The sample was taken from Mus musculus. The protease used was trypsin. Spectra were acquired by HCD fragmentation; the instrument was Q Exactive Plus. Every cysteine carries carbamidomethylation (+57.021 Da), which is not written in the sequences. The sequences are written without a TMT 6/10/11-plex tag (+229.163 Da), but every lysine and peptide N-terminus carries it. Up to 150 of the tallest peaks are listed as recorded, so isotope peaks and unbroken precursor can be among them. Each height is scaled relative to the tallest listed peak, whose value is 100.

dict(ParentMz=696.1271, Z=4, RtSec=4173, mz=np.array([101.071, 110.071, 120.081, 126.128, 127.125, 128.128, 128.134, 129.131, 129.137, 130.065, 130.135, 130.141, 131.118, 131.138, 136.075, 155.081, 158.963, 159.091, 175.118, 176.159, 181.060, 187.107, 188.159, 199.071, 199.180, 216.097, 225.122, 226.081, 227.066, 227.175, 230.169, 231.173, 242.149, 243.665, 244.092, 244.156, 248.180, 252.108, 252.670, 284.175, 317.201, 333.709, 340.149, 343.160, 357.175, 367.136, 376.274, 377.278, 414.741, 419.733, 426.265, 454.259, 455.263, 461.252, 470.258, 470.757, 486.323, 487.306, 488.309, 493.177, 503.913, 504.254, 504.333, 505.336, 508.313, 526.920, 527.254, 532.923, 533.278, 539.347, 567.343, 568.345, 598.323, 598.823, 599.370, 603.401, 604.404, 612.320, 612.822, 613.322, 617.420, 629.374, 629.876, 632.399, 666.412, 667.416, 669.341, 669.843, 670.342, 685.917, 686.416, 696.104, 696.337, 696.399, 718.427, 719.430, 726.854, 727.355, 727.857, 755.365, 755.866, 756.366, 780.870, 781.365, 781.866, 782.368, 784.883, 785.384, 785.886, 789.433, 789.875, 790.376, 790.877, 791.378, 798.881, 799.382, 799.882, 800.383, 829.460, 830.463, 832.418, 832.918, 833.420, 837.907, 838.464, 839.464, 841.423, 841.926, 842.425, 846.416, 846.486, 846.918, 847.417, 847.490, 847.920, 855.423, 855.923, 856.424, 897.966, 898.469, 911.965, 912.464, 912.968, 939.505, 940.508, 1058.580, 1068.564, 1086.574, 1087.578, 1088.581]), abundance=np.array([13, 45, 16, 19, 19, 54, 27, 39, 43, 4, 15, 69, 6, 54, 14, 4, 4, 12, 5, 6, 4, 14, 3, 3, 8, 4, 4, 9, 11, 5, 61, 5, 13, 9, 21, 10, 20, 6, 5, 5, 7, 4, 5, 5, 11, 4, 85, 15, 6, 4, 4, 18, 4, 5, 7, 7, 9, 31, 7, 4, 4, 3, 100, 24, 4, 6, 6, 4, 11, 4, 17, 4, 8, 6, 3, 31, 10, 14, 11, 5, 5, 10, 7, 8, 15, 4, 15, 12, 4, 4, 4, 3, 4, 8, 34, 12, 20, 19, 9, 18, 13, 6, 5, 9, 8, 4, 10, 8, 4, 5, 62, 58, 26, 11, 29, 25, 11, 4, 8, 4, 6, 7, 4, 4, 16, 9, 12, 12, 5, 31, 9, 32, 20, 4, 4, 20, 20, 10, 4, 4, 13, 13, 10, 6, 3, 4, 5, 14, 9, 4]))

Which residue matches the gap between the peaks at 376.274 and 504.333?
Subtraction gives 128.059, which matches the residue mass of glutamine (Q) (128.059).

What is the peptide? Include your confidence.
SHLVGDTFHNDGSLLLQDVQK 0.99

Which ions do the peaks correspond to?
504.33  y2
376.27  y1
130.14  reporter
789.88  b13-H2O++
230.17  cleaved tag
790.38  b13-H2O++ isotope
131.14  reporter
128.13  reporter
110.07  H immonium
129.14  reporter
129.13  reporter
718.43  y4
846.92  b14-H2O++ isotope
603.40  y3
846.42  b14-H2O++
487.31  y2-NH3
798.88  b13++
128.13  reporter
790.88  b13-H2O++ 2nd isotope
799.38  b13++ isotope
505.34  y2 isotope
244.09  int(QD)
855.92  b14++ isotope
847.42  b14-H2O++ 2nd isotope
855.42  b14++
726.85  b11++
727.36  b11++ isotope
127.13  reporter
126.13  reporter
454.26  b2
755.37  b12++
567.34  b3
120.08  F immonium
838.46  b6
377.28  y1 isotope
669.34  b10++
666.41  b4
130.14  reporter
612.32  b9++
1086.57  b8
755.87  b12++ isotope
912.46  b15++ isotope
911.97  b15++
101.07  Q immonium
242.15  int(LQ)
719.43  y4 isotope
669.84  b10++ isotope
799.88  b13++ 2nd isotope
612.82  b9++ isotope
791.38  b13-H2O++ 3rd isotope
357.18  int(LQD)
856.42  b14++ 2nd isotope
912.97  b15++ 2nd isotope
244.16  y2-NH3++
604.40  y3 isotope
486.32  y2-H2O
1087.58  b8 isotope
839.46  b6 isotope
846.49  y5
727.86  b11++ 2nd isotope
199.18  int(LL-CO)
829.46  y5-NH3
488.31  y2-NH3 isotope
470.76  b7++ isotope
470.26  b7++
317.20  b1
939.51  b7
414.74  y5-H2O++
756.37  b12++ 2nd isotope
252.11  int(HN)
231.17  cleaved tag isotope
227.18  int(LL)
461.25  b7-H2O++
284.18  b3++
252.67  y2++
613.32  b9++ 2nd isotope
1068.56  b8-H2O
343.16  int(QDV)
1058.58  a8
503.91  b12+++
670.34  b10++ 2nd isotope
1088.58  b8 2nd isotope
800.38  b13++ 3rd isotope
847.92  b14-H2O++ 3rd isotope
333.71  b4++
568.35  b3 isotope
539.35  a3
532.92  b13+++
419.73  b6++
667.42  b4 isotope
455.26  b2 isotope
847.49  y5 isotope
216.10  int(QD-CO)
830.46  y5-NH3 isotope
426.27  a2
367.14  int(HND)
940.51  b7 isotope

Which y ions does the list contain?
y1, y2, y3, y4 and y5.

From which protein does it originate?
Junctional adhesion molecule-like (Jaml, Q80UL9), residues 91 to 111.